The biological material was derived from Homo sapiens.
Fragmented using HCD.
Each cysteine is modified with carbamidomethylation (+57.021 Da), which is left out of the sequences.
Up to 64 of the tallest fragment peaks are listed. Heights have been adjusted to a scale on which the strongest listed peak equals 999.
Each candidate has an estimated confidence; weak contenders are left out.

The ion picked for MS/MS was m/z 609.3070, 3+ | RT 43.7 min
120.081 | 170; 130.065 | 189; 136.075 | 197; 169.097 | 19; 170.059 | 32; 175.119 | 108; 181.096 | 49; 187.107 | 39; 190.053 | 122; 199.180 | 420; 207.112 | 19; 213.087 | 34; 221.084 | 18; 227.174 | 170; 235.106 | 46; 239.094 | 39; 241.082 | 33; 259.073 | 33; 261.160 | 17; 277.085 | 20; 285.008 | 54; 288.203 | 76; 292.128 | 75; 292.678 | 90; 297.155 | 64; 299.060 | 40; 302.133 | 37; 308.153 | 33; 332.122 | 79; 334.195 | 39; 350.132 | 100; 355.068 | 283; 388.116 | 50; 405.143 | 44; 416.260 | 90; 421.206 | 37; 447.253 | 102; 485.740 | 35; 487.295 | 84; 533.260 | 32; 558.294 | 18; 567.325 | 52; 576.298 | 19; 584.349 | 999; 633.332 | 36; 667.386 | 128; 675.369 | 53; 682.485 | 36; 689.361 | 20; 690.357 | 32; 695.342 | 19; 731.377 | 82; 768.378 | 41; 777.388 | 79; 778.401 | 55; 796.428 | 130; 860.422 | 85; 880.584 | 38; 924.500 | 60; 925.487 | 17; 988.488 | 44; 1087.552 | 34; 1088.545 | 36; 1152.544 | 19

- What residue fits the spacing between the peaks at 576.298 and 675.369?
  The peaks are 99.071 apart, matching valine (V) with residue mass 99.068.

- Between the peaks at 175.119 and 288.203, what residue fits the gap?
  The distance between the peaks is 113.084, which fits the residue mass of leucine or isoleucine (L/I), 113.084.

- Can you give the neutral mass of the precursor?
  1824.899 Da, i.e. (m/z − 1.00728) × 3.

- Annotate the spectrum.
  175.12,y1 +R
288.20,y2 +L
416.26,y3 +Q
487.30,y4 +A
584.35,y5 +P
292.68,y5 2+
731.38,y6 +M[Oxidation]
860.42,y7 +E
988.49,y8 +Q
227.17,b2 +LL
576.30,b5 +FSD
675.37,b6 +V
567.33,y5-NH3
667.39,y6-CH4SO
796.43,y7-CH4SO
485.74,y8-H2O 2+
1087.55,y9-CH4SO
558.29,b5-H2O
199.18,a2
169.10,internal-PA
207.11,internal-FS-CO
235.11,internal-FS
259.07,internal-EM[Oxidation]-H2O
261.16,internal-LF
277.09,internal-EM[Oxidation]
292.13,internal-YQ
297.16,internal-PAQ
302.13,internal-SDV
332.12,internal-FSD-H2O
350.13,internal-FSD
405.14,internal-QEM[Oxidation]
120.08,imm. F
136.08,imm. Y

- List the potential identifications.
  LLFSDVYQEM[Oxidation]PAQLR (prob. 99%)